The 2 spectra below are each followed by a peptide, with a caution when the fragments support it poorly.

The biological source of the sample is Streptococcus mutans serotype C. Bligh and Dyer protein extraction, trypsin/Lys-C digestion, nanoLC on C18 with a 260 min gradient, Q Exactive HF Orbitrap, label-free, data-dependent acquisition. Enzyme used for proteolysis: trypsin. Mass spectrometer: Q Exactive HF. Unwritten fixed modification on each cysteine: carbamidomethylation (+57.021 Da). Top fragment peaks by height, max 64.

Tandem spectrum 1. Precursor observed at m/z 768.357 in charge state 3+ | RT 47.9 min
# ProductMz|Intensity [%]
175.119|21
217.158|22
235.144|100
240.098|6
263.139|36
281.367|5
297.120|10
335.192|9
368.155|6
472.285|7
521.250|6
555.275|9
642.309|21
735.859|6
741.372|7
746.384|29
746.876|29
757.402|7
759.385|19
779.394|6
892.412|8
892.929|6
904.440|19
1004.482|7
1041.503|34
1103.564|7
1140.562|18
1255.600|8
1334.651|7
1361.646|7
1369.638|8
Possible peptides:
1. YVEGAGAANTNN(deam)VHYVSGYSTK - 75%
2. YVEGAGAANTN(deam)NVHYVSGYSTK - 15%
Assignments (first sequence): 235.144: a2 | 263.139: b2 | 335.192: y3 | 521.250: y9++ | 555.275: y5 | 642.309: y6 | 735.859: y13++ | 741.372: y7 | 892.412: y17++ | 904.440: y8 | 1041.503: y9 | 1140.562: y10 | 1255.600: y11 | 1369.638: y12

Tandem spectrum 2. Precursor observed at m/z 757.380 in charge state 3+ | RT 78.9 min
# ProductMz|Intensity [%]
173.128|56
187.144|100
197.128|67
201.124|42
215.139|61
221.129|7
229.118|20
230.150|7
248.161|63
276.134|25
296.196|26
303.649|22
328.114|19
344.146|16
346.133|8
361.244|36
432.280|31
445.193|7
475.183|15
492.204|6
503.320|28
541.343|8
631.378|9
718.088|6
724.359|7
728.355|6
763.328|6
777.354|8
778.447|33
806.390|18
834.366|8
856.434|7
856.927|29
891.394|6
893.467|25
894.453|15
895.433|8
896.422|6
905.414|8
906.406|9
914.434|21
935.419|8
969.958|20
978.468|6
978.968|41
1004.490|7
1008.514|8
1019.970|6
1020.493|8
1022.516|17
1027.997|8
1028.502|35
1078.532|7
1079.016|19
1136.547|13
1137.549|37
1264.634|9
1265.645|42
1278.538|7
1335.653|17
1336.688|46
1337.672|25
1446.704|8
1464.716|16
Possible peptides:
1. ITVEDTFQAKDQ(deam)DFQAALTK - 95%
Modified residues: deamidation on Q12
Intensity explained: 78%
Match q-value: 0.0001
Order not shown by the fragments: T6-F7, T19-K20
Assignments: 173.128: internal-TV-CO | 187.144: a2 | 197.128: b2-H2O | 201.124: internal-TV | 215.139: b2 | 229.118: internal-VE | 230.150: y2-H2O | 248.161: y2 | 276.134: internal-FQ | 296.196: b3-H2O | 344.146: internal-VED | 361.244: y3 | 432.280: y4 | 445.193: internal-TVED | 503.320: y5 | 631.378: y6 | 724.359: y13-NH3++ | 778.447: y7 | 806.390: b7 | 856.927: y15++ | 893.467: y8 | 914.434: y16++ | 969.958: y17-H2O++ | 978.968: y17++ | 1004.490: y9-H2O | 1019.970: y18-NH3++ | 1022.516: y9 | 1028.502: y18++ | 1079.016: y19++ | 1137.549: y10 | 1265.645: y11 | 1336.688: y12 | 1446.704: y13-H2O | 1464.716: y13